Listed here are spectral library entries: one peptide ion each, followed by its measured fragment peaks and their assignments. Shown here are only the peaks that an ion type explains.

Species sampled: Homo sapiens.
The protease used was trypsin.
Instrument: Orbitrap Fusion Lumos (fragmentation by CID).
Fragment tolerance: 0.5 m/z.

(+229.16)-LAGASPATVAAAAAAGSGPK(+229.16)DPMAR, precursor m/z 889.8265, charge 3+
[343.15, 14](b1) [457.20, 10](y4-NH3 or y12-H2O³⁺) [474.27, 70](y4)
[475.20, 13](y4 13C) [542.36, 9](b4) [605.91, 12](b12²⁺)
[611.38, 7](b5-H2O) [629.41, 16](b5) [676.96, 14](b14²⁺)
[898.48, 12](b8) [929.61, 9](y6-NH3) [936.30, 9](y18²⁺)
[997.62, 11](b9) [1020.46, 26](y20²⁺) [1040.21, 15](b20²⁺)
[1097.56, 100](b21²⁺) [1163.32, 25](y24²⁺) [1211.80, 7](b23²⁺)
[1247.36, 11](b24²⁺) [1315.79, 11](y11) [1386.84, 12](y12)
[1457.79, 13](y13)
P(correct): 99%

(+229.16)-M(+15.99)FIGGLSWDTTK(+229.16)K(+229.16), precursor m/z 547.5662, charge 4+
[376.26, 89](y1) [417.81, 22](y3²⁺) [432.89, 30](b6²⁺)
[442.09, 27](y7³⁺) [468.36, 40](y4²⁺) [476.40, 55](b7²⁺)
[496.32, 9](a2) [524.29, 11](b2) [525.98, 100](y5²⁺)
[560.47, 26](b8-H2O²⁺) [610.03, 31](y6-H2O²⁺) [619.05, 65](y6²⁺)
[626.91, 9](b9²⁺) [637.38, 7](b3) [653.62, 18](y7-H2O²⁺)
[662.50, 45](y7²⁺) [677.47, 24](b10²⁺) [751.44, 21](b5)
[776.12, 17](y10²⁺) [864.48, 25](b6) [865.49, 12](b6 13C)
[951.52, 16](b7)
P(correct): 99%